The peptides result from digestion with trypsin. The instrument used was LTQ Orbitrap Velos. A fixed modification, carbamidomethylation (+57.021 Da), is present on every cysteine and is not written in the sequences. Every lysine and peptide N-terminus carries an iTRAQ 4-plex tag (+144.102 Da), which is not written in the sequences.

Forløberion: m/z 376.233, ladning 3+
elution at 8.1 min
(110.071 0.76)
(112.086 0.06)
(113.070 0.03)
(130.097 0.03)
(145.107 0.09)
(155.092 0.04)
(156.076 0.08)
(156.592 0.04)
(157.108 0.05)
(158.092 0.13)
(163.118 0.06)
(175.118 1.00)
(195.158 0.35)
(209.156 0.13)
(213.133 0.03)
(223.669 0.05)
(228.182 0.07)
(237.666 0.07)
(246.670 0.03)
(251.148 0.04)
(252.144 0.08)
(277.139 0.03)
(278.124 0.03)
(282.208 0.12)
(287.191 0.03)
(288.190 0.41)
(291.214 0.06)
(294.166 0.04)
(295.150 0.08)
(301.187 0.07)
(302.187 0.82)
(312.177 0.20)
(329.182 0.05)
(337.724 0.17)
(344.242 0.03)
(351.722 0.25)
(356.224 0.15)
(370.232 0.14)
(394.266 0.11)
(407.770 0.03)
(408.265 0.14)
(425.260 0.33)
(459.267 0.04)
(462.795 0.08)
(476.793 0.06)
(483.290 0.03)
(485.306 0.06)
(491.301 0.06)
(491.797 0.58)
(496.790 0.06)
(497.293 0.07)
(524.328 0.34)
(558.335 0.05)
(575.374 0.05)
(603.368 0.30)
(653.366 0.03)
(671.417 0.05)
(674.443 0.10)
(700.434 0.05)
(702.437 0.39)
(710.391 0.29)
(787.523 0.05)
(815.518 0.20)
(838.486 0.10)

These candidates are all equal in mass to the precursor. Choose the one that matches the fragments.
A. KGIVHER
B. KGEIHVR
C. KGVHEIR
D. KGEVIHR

Answer: D
Matching b and y ions: 6 for A, 9 for B, 7 for C and 17 for D.

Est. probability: 0.99
Fragment assignments: 110.071 H immonium, 112.086 R-NH3 immonium, 145.107 tag ion, 156.592 y2++, 157.108 y1-H2O, 158.092 y1-NH3, 175.118 y1, 209.156 b1++, 213.133 y3++, 237.666 b2++, 251.148 IH internal, 294.166 y2-H2O, 295.150 y2-NH3, 302.187 b3++, 312.177 y2, 351.722 b4++, 370.232 prec-H2O+++, 408.265 b5++, 425.260 y3, 476.793 b6++, 524.328 y4, 575.374 a3, 603.368 b3, 653.366 y5, 674.443 a4, 702.437 b4, 710.391 y6, 787.523 a5, 815.518 b5